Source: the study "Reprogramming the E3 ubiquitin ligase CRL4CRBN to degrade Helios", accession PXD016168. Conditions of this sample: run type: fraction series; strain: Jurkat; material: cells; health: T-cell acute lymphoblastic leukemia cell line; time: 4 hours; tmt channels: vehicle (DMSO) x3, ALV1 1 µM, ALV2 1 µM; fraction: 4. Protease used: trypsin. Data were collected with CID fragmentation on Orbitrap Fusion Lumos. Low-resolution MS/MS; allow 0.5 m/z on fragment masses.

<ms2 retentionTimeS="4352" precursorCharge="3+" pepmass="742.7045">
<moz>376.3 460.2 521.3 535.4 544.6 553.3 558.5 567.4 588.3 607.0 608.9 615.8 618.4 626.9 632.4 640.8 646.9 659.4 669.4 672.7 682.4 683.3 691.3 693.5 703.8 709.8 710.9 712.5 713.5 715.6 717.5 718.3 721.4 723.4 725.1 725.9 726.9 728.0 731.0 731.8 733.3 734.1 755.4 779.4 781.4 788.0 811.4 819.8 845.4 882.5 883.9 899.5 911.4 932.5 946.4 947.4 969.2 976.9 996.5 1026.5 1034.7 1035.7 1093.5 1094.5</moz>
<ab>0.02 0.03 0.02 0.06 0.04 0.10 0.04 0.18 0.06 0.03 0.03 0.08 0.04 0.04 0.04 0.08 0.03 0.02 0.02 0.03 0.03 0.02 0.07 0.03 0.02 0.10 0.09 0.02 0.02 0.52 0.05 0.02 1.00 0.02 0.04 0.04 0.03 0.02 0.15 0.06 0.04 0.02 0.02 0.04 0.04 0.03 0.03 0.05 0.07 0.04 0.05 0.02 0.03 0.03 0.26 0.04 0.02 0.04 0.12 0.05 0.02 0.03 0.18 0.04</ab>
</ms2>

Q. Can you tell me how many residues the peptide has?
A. The peptide is 15 residues long.

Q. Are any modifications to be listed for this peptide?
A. Yes. To be listed: a TMT 6/10/11-plex tag on the N-terminus and oxidation on M2.

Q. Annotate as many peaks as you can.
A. 460.2 (y3) | 567.4 (b7^2+) | 588.3 (y4) | 615.8 (y9^2+) | 618.4 (b3) | 640.8 (b8^2+) | 691.3 (b9^2+) | 723.4 (y11^2+) | 781.4 (b4) | 845.4 (y6) | 882.5 (b5) | 883.9 (b12^2+) | 946.4 (y7) | 947.4 (y7 iso1) | 976.9 (b13^2+) | 996.5 (b6) | 1026.5 (b14^2+) | 1093.5 (y8) | 1094.5 (y8 iso1)

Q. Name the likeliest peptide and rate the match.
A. [+229.1629]-QM[+15.9949]LYTNHFTQEQWVR (99%)

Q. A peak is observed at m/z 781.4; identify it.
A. That peak, m/z 781.4, is b4: the first 4 residues (QMLY), charge 1+.

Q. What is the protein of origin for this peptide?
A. Rho GTPase-activating protein 27 (ARHGAP27, Q6ZUM4), residues 405 to 419.